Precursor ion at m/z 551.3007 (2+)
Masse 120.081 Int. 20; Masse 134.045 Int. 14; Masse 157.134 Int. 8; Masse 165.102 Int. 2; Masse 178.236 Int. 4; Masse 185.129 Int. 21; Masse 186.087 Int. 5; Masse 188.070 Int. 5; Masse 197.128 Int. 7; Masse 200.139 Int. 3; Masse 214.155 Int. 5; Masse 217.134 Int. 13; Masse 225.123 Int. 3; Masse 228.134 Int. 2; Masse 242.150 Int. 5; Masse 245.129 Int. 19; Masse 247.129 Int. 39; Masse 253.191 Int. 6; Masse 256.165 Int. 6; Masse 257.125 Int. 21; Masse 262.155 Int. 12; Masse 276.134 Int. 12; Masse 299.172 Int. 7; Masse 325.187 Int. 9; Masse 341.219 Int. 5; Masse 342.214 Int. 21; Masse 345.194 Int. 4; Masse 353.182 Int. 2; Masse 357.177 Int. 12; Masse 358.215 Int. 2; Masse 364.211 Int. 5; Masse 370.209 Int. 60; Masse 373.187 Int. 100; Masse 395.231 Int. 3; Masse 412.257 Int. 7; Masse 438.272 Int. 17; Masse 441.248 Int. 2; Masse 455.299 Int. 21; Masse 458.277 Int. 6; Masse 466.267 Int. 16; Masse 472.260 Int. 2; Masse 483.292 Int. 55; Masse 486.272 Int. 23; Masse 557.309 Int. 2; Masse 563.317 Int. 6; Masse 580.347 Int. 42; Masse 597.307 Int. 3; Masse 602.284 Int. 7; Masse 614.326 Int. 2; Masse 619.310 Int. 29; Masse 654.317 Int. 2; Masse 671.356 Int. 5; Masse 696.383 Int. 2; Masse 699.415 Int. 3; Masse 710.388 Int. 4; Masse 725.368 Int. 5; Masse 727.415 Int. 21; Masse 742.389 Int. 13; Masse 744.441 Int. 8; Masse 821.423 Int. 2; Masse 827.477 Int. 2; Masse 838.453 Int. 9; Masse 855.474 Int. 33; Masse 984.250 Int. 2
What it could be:
- IAANLPFQID (0.99)
Modified residues: none | Formula: C51H80N12O15 | Monoisotopic mass: 1100.5866 Da | Intensity explained: 83% | From protein: 5'-3' exoribonuclease 1 (LOC113502334, A0A7E5WHN5) | Protein's organism: Trichoplusia ni | Residues whose order the peaks leave open: I1-A2
Assignments:
y1 +D 134.045
y2 +I 247.129
y5 +PFQ 619.310
b2 +IA 185.129
b3 +A 256.165
b4 +N 370.209
b5 +L 483.292
b6 +P 580.347
b7 +F 727.415
b8 +Q 855.474
y3-H2O 357.177
y5-NH3 602.284
b4-NH3 353.182
b5-NH3 466.267
b6-NH3 563.317
b7-NH3 710.388
b8-NH3 838.453
a2 157.134
a4 342.214
a5 455.299
a8 827.477
internal AN 186.087
internal NL-CO 200.139
internal QI-CO 214.155
internal PF-CO 217.134
internal NL 228.134
internal QI 242.150
internal PF 245.129
internal AAN 257.125
internal FQ 276.134
internal ANL 299.172
internal NLP 325.187
internal LPF 358.215
internal PFQ 373.187
internal NLPF 472.260
internal LPFQ 486.272
Imm-F 120.081

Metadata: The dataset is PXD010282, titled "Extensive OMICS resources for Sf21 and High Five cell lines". The study covers Spodoptera frugiperda and Trichoplusia ni. Conditions of this sample: strain: High Five; material: cells; extract: tryptic peptides, high pH reversed-phase prefractionated; method: MaxQuant Andromeda peak list, HCD FTMS. Proteins were cut into peptides with trypsin. Fragment m/z values are singly charged equivalents where a charge could be assigned, and as recorded otherwise.